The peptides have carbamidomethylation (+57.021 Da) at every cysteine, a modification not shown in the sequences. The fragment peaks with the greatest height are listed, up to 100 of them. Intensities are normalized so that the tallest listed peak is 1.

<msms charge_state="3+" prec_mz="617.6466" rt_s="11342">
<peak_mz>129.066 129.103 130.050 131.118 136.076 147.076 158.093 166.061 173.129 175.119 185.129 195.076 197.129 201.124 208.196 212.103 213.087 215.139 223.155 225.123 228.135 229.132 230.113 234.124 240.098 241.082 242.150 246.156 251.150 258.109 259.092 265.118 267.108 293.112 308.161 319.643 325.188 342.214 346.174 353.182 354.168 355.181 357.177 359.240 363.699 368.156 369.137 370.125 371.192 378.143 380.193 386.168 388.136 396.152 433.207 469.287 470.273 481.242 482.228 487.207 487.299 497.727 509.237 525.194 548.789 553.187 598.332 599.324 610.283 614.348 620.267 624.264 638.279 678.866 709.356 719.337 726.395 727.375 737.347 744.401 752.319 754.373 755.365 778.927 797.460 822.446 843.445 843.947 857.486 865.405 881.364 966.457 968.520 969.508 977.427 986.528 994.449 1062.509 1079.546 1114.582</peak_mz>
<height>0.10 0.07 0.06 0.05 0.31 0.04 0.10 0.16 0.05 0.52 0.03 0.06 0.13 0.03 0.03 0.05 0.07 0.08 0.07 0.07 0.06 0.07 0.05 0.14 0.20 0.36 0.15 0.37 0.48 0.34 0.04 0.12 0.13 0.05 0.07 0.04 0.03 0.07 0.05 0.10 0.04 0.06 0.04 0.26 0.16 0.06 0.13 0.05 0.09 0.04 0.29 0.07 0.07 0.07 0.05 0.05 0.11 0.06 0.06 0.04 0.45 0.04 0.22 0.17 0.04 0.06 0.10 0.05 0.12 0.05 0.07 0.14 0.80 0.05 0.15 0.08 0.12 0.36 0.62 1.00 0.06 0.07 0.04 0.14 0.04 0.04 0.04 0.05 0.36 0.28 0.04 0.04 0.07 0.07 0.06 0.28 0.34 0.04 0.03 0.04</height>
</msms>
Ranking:
1. IHEEEVQELQEQLAR | 99%
Modifications: none; Monoisotopic mass: 1849.9170 Da; Intensity explained: 78%; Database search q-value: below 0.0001; Neutral mass: 1849.918 Da
Explained peaks: 175.119 = y1; 246.156 = y2; 359.240 = y3; 487.299 = y4; 744.401 = y6; 857.486 = y7; 986.528 = y8; 1114.582 = y9; 251.150 = b2; 380.193 = b3; 509.237 = b4; 638.279 = b5; 319.643 = b5++; 737.347 = b6; 865.405 = b7; 433.207 = b7++; 994.449 = b8; 497.727 = b8++; 158.093 = y1-NH3; 229.132 = y2-NH3; 342.214 = y3-NH3; 469.287 = y4-H2O; 470.273 = y4-NH3; 598.332 = y5-H2O; 726.395 = y6-H2O; 727.375 = y6-NH3; 363.699 = y6-H2O++; 968.520 = y8-H2O; 969.508 = y8-NH3; 548.789 = y9-H2O++; 620.267 = b5-H2O; 719.337 = b6-H2O; 977.427 = b8-NH3; 223.155 = a2; 481.242 = a4; 610.283 = a5; 709.356 = a6; 966.457 = a8; 185.129 = int. LA; 228.135 = int. VQ; 230.113 = int. QE-CO; 240.098 = int. QE-H2O; 241.082 = int. EE-H2O; 242.150 = int. LQ; 258.109 = int. QE; 259.092 = int. EE; 267.108 = int. HE; 353.182 = int. QEL-H2O; 357.177 = int. EVQ; 368.156 = int. QEQ-H2O; 370.125 = int. EEE-H2O; 371.192 = int. QEL; 378.143 = int. HEE-H2O; 386.168 = int. QEQ; 388.136 = int. EEE; 396.152 = int. HEE; 487.207 = int. EEEV; 525.194 = int. HEEE

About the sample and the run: organism=Felis catus. The sample: material: brain tissue; health: healthy. Proteolysis was carried out with trypsin. Recorded with HCD fragmentation (instrument: Q Exactive HF).